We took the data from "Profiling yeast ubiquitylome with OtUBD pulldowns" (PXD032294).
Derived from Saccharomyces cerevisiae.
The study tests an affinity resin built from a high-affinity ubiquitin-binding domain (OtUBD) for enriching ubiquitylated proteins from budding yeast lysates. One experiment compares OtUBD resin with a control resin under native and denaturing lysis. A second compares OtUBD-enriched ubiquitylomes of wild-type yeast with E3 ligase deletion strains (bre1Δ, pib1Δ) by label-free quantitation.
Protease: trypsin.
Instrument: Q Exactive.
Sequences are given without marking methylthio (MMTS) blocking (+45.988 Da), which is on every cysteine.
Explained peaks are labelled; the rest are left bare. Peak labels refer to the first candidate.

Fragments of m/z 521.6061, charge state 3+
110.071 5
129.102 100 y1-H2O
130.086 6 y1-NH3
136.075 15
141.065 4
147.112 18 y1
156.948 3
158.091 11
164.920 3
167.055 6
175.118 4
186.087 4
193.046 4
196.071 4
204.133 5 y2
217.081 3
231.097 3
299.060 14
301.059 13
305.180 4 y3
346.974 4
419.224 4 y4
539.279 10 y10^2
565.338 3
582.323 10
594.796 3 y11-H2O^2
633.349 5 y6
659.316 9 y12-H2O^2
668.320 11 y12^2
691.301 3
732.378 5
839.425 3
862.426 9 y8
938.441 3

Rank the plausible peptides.
1. VKEESKDNLTNTGK	99%

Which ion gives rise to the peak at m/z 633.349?
m/z 633.349 represents y6, namely the last 6 residues (LTNTGK), charge 1+.

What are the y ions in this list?
y1, y2, y3, y4, y6, y8, y10 and y12.

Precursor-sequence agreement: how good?
The theoretical value, m/z 521.6055, yields a relative error of +1.1 ppm.

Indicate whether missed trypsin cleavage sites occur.
The chain stayed uncut after K2 and K6, which makes 2.